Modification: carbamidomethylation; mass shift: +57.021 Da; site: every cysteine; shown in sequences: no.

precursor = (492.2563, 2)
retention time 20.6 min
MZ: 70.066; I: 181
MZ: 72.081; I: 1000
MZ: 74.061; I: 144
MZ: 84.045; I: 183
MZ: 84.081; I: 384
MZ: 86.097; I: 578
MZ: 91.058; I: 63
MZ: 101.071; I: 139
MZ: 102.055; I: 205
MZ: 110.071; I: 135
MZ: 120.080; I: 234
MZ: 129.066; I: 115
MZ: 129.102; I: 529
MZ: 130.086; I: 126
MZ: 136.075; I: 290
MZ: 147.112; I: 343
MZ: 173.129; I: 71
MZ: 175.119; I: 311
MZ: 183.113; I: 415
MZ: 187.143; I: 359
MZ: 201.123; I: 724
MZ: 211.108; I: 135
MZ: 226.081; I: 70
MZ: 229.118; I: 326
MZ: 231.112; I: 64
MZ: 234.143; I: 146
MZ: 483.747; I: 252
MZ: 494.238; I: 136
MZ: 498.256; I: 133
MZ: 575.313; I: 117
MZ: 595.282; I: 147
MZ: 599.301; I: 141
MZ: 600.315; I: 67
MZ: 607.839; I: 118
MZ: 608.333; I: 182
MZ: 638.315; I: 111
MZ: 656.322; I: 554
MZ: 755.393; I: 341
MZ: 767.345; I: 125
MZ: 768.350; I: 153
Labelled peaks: y1 at 147.112; y2 at 234.143; y4 at 498.256; y5 at 599.301; y6 at 656.322; y7 at 755.393; b2 at 229.118; y1-H2O at 129.102; y1-NH3 at 130.086; y6-H2O at 638.315; b2-H2O at 211.108; a1 at 102.055; a2 at 201.123; imm(V) at 72.081; imm(T) at 74.061; imm(E-H2O) at 84.045; imm(K-NH3) at 84.081; imm(Y) at 136.075
Candidates, best first: {"EVVGTTYSK": "almost certain, 99%"}
Mods: none; Share of listed intensity explained: 59%; Bonds covered: 6 of 8; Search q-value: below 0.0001; From protein: Caprin-1 dimerization domain-containing protein (A0A7M7Q8K7); Organism: Nasonia vitripennis; Observed mass: 982.498 Da

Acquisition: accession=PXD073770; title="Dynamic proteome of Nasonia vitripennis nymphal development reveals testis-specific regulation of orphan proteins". Species: Nasonia vitripennis. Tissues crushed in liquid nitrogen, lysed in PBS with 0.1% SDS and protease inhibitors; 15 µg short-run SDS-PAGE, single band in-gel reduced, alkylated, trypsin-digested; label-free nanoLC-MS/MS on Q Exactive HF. The proteins underwent trypsin digestion. Recorded on Q Exactive HF.